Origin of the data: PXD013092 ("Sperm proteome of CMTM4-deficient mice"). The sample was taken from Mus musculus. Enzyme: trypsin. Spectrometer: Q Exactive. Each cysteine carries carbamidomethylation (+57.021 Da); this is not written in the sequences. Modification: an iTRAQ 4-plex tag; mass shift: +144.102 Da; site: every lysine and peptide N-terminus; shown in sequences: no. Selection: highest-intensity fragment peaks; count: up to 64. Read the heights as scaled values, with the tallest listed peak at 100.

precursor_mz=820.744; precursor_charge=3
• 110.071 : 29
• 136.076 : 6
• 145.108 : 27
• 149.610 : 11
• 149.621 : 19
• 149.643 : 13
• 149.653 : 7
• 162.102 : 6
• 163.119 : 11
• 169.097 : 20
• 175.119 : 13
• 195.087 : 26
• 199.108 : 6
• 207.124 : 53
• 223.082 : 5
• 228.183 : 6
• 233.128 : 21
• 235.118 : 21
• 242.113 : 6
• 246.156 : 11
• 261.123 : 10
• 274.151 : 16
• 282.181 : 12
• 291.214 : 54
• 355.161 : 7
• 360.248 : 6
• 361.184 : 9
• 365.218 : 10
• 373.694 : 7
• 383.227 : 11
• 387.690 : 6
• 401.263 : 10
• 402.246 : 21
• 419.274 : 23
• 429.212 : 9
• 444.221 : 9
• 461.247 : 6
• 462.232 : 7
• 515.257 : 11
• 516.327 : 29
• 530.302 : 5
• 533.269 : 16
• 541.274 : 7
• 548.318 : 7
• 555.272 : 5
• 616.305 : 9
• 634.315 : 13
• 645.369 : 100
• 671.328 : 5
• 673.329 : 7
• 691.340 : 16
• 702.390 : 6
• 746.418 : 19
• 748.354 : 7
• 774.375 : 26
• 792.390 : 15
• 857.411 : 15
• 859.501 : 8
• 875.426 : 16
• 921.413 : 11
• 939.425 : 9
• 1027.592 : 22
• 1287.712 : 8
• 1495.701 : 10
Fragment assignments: 291.214 (y1), 419.274 (y2), 548.318 (y3), 645.369 (y4), 746.418 (y5), 859.501 (y6), 1027.592 (y8), 1287.712 (y10), 274.151 (b1), 361.184 (b2), 462.232 (b3), 533.269 (b4), 634.315 (b5), 691.340 (b6), 792.390 (b7), 939.425 (b8), 401.263 (y2-18), 402.246 (y2-17), 530.302 (y3-18), 444.221 (b3-18), 515.257 (b4-18), 616.305 (b5-18), 673.329 (b6-18), 774.375 (b7-18), 875.426 (b8-64), 921.413 (b8-18), 246.156 (a1), 169.097 (internal PA), 199.108 (internal TP), 207.124 (internal PH-28), 233.128 (internal PY-28), 235.118 (internal PH), 261.123 (internal PY), 282.181 (internal PAL), 355.161 (internal PEQ), 383.227 (internal PALT), 429.212 (internal PYPA), 110.071 (H immonium), 136.076 (Y immonium), 145.108 (whole tag)
Peptide call: ESTATGTM[Oxidation]PHPYPALTPEQK (prob. 90%)
Modified residues: oxidation on M8
Molecular formula: C102[13C]6H170N26[15N]2O35S
Monoisotopic mass: 2459.2246 Da
Intensity explained: 75%
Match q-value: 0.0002
Protein match: Fructose-bisphosphate aldolase (Aldoa, A6ZI44)
Protein's organism: Mus musculus